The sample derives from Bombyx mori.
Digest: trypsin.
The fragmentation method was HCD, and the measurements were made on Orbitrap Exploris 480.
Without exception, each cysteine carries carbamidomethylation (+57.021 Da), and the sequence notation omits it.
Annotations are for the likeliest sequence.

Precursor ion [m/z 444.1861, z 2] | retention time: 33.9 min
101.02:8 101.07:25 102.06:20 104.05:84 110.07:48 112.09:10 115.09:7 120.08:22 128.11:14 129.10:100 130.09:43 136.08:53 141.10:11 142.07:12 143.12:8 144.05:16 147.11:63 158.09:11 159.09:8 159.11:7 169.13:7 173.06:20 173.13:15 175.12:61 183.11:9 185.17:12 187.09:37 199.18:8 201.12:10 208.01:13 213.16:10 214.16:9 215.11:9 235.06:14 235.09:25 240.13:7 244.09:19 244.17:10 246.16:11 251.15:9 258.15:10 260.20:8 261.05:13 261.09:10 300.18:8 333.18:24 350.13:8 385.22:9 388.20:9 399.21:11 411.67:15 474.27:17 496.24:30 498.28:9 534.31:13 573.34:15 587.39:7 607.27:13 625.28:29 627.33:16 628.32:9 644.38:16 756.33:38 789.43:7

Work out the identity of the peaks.
147.11 y1 +K, 333.18 y3 +GE, 496.24 y4 +Y, 625.28 y5 +E, 756.33 y6 +M, 129.10 y1-H2O, 130.09 y1-NH3, 258.15 y2-H2O, 607.27 y5-H2O, 235.09 a2, 350.13 int(EYG), 102.06 imm(E), 104.05 imm(M), 136.08 imm(Y)

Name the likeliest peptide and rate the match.
1. MMEYGEK (high)

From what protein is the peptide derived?
Spectrin beta chain (A0A8R2R021), residues 1118 to 1124 (other genes whose proteins hold it: 10).

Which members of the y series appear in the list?
y1, y3, y4, y5 and y6.

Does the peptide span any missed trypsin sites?
No.